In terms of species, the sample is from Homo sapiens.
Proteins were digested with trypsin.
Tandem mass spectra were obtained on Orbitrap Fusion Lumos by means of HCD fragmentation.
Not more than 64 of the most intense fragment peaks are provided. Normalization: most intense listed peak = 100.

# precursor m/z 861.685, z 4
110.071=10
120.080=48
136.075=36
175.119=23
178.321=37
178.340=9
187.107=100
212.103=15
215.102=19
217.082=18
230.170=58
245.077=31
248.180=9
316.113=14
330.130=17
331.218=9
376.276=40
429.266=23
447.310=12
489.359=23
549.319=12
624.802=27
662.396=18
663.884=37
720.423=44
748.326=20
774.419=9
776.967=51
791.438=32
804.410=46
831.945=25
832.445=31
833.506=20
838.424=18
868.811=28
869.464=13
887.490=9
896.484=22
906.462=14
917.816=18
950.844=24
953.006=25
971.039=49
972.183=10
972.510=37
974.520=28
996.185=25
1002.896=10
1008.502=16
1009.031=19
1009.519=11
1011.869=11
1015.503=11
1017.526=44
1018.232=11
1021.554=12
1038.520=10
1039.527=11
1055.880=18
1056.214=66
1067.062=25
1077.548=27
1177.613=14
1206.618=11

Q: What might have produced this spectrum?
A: DVDEAYM[Oxidation]NK[TMT6plex]VELESRLEGLTDEINFLR (99%)

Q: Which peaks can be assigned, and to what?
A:
120.080: F immonium
136.075: Y immonium
175.119: y1
187.107: a2
215.102: b2
230.170: cleaved tag
316.113: internal DEA
330.130: b3
549.319: y4
662.396: y5
774.419: y6-NH3
791.438: y6
831.945: y14 2+
832.445: y14 2+ isotope
868.811: y20 3+
906.462: y7
917.816: y21 3+
953.006: y16 2+
972.183: y22 3+
1017.526: y17 2+
1067.062: y18 2+
1177.613: y10